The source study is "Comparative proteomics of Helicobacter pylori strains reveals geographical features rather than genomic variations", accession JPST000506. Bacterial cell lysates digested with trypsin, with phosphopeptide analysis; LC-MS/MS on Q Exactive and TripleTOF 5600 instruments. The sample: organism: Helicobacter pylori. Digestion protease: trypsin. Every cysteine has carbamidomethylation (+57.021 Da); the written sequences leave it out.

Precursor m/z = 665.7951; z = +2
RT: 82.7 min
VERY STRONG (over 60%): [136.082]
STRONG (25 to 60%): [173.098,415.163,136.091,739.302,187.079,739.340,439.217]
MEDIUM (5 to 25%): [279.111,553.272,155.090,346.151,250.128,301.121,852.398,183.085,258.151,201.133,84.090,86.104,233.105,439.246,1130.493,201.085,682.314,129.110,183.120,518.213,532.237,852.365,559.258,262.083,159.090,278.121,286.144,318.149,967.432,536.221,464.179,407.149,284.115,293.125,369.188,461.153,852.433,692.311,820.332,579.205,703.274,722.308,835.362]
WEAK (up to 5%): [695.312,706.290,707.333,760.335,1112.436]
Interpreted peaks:
ion	m/z
y3+	439.217
y4+	553.272
y5+	682.314
y6+	739.340
y7+	852.398
y8+	967.432
y9+	1130.493
b2+	201.085
y6-NH3+	722.308
Hits:
* EAYDLGENYEK	almost certain
Modifications: none
Precursor error: +2.4 ppm
Matched intensity: 17%
Cleavages seen: 7 of 10
Source protein: Adenylosuccinate synthetase (purA, A0AAE7TS92)
Taxon: Helicobacter pylori
Precursor neutral mass: 1329.576 Da